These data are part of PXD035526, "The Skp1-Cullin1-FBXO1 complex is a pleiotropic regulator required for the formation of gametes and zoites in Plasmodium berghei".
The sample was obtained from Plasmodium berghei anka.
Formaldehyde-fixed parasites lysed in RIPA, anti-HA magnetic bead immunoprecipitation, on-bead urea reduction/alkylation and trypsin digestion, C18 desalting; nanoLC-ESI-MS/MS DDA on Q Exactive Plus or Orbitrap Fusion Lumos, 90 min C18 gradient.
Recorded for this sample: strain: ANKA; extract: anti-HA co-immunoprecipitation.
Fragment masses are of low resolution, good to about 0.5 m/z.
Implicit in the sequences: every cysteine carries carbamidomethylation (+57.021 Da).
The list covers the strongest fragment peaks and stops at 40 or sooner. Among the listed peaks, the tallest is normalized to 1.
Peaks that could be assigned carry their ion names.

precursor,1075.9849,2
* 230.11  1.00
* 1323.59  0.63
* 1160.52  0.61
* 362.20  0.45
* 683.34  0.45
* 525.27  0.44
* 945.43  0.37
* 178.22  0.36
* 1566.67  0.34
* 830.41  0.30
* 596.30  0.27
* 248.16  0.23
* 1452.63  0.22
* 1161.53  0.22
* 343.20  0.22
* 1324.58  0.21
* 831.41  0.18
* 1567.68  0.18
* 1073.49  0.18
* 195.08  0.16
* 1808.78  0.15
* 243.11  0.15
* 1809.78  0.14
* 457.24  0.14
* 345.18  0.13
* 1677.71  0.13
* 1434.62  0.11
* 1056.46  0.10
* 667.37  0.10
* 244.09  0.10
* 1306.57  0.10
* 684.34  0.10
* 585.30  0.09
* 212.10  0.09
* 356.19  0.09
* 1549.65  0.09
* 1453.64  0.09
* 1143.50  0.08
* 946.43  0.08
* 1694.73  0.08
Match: no peptide assigned
Precursor neutral mass: 2149.955 Da